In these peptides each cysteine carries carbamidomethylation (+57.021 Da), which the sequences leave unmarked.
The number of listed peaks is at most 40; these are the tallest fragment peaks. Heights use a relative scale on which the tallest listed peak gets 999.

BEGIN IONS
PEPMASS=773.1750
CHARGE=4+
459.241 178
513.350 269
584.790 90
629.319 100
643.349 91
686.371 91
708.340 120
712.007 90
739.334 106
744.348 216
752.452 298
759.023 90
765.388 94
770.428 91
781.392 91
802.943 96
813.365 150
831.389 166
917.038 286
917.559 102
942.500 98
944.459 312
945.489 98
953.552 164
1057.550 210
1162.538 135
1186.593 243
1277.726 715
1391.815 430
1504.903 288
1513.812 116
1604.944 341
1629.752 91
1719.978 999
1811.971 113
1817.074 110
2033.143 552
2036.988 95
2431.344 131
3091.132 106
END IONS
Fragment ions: y_4 at 513.350, b_12-H2O++ at 584.790, b_13++ at 629.319, b_8 at 744.348, y_13++ at 752.452, b_9-H2O at 813.365, b_9 at 831.389, y_16++ at 917.038, b_10 at 944.459, b_11 at 1057.550, b_12 at 1186.593, y_11 at 1277.726, y_14 at 1604.944, y_15 at 1719.978, y_18 at 2033.143
Candidate peptides: {"KEGN[Deamidated]ASGVSLLEALDTILPPTRPTDKPLR": "moderate, 80%"}
Precursor neutral mass: 3088.671 Da

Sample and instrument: The material is from Mus musculus. Experimental condition: material: sperm from caudal epididymis; time: 8 weeks old; multiplexed genotypes: Tmem232 knockout and wild type. Cleavage enzyme: trypsin. MS instrument: timsTOF Pro. Note that fragments of known charge are reported as if singly charged.